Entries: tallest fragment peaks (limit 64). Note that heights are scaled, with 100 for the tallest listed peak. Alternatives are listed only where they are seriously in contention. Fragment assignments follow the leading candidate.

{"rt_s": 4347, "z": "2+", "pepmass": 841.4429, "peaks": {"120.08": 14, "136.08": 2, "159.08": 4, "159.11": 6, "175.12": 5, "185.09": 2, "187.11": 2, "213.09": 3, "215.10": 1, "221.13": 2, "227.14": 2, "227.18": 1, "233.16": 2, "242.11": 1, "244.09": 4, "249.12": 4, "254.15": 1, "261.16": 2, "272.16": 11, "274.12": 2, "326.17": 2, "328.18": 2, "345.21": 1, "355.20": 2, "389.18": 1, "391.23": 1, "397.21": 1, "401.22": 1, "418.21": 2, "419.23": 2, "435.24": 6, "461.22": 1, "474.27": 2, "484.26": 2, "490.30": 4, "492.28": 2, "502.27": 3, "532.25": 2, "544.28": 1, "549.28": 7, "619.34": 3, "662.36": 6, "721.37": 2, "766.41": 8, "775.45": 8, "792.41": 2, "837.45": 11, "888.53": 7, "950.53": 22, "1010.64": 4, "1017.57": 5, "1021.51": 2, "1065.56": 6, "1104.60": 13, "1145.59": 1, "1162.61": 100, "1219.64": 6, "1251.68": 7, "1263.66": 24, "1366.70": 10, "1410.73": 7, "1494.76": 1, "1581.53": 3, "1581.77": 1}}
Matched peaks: 175.12 (y1) | 490.30 (y4) | 619.34 (y5) | 766.41 (y6) | 837.45 (y7) | 950.53 (y8) | 1065.56 (y9) | 1162.61 (y10) | 1263.66 (y11) | 1410.73 (y12) | 159.08 (b2) | 272.16 (b3) | 419.23 (b4) | 1145.59 (y10-NH3) | 254.15 (b3-H2O) | 401.22 (b4-H2O) | 502.27 (b5-H2O) | 391.23 (a4) | 185.09 (internal-PD-CO) | 213.09 (internal-PD) | 221.13 (internal-FT-CO) | 233.16 (internal-LF-CO) | 249.12 (internal-FT) | 261.16 (internal-LF) | 326.17 (internal-PDL) | 397.21 (internal-PDLA) | 544.28 (internal-PDLAF) | 120.08 (imm(F))
Suggested sequence: TGLFTPDLAFETITR
Confidence: 99%
Chemical formula: C77H120N18O24; Mass error: -0.6 ppm; Backbone bonds with an ion: 11 of 14; Neutral mass: 1680.871 Da

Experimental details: Source organism: Schistosoma mansoni. The proteins underwent trypsin digestion.